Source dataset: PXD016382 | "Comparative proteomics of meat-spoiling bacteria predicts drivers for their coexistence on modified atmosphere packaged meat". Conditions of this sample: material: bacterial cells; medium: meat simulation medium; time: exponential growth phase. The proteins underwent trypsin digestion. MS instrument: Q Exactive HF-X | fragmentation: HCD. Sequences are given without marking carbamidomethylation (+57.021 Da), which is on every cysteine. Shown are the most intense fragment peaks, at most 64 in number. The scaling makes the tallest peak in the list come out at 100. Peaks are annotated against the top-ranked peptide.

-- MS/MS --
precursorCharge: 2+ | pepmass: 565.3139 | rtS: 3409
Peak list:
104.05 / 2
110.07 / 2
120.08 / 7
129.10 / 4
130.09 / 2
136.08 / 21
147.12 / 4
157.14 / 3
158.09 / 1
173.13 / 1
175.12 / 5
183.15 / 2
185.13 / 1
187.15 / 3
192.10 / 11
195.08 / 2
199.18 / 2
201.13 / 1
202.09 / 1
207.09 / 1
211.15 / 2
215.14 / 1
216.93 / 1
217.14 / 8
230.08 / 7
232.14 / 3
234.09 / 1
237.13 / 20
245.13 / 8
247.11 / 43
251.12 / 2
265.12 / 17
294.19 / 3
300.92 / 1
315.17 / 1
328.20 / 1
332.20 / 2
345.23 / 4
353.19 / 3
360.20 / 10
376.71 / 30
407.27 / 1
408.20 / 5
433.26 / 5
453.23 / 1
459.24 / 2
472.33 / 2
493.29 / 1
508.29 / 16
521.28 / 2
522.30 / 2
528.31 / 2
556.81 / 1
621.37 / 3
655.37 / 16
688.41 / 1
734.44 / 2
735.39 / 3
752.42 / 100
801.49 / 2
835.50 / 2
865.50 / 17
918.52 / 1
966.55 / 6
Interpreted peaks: 752.42 -> y6 | 247.11 -> b2-H2O | 376.71 -> y6^2 | 136.08 -> immonium Y | 237.13 -> a2 | 265.12 -> b2 | 865.50 -> y7 | 655.37 -> y5 | 508.29 -> y4 | 360.20 -> b3-H2O | 217.14 -> int(PF-CO) | 245.13 -> int(PF) | 120.08 -> immonium F | 966.55 -> y8 | 175.12 -> y1 | 433.26 -> y7^2 | 408.20 -> int(PFY) | 345.23 -> y3 | 735.39 -> y6-NH3 | 232.14 -> y2 | 187.15 -> int(TL-CO) | 211.15 -> int(LP) | 183.15 -> int(LP-CO) | 158.09 -> y1-NH3 | 215.14 -> int(TL)
Leading candidate: YTLPFYLGR 0.99
Formula: C56H80N12O13
Error: +14.6 ppm
Neutral mass: 1128.613 Da
Order not fixed by the main ion series: none